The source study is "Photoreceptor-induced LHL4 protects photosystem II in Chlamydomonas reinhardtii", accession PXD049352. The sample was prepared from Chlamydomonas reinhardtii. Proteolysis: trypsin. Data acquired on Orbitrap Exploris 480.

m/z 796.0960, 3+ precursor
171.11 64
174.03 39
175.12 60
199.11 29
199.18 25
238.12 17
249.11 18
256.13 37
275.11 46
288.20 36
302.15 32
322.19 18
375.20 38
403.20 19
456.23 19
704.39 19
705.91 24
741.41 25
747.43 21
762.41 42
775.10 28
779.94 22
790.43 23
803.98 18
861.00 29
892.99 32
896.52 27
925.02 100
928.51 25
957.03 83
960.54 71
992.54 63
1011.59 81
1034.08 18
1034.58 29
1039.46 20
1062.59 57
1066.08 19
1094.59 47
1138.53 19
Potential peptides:
- TPGFAGANLM[Oxidation]NLLNEAAILAGRR, 90%
Modifications: oxidation on M10
Molecular formula: C103H172N32O31S
Monoisotopic mass: 2385.2587 Da
Precursor mass error: +3.1 ppm
Matched intensity: 70%
Cleavages seen: 9 of 22
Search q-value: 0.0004
From protein: AAA+ ATPase domain-containing protein (CHLRE_17g720050v5, A8J6C7)
Residues: 417-439
Taxon: Chlamydomonas reinhardtii
Peak labels:
171.11 64 a2
174.03 39 unassigned
175.12 60 y1
199.11 29 b2
199.18 25 unassigned
238.12 17 b3-H2O
249.11 18 unassigned
256.13 37 b3
275.11 46 unassigned
288.20 36 unassigned
302.15 32 internal-PGF
322.19 18 unassigned
375.20 38 a4
403.20 19 b4
456.23 19 b5-H2O
704.39 19 unassigned
705.91 24 y13++
741.41 25 unassigned
747.43 21 unassigned
762.41 42 y22+++
775.10 28 unassigned
779.94 22 unassigned
790.43 23 prec-NH3+++
803.98 18 unassigned
861.00 29 y16-CH4SO++
892.99 32 y16++
896.52 27 y17-CH4SO++
925.02 100 y18-CH4SO++
928.51 25 y17++
957.03 83 y18++
960.54 71 y19-CH4SO++
992.54 63 y19++
1011.59 81 unassigned
1034.08 18 y20-CH4SO++
1034.58 29 y20-CH4SO++ isotope
1039.46 20 unassigned
1062.59 57 y21-CH4SO++
1066.08 19 y20++
1094.59 47 y21++
1138.53 19 unassigned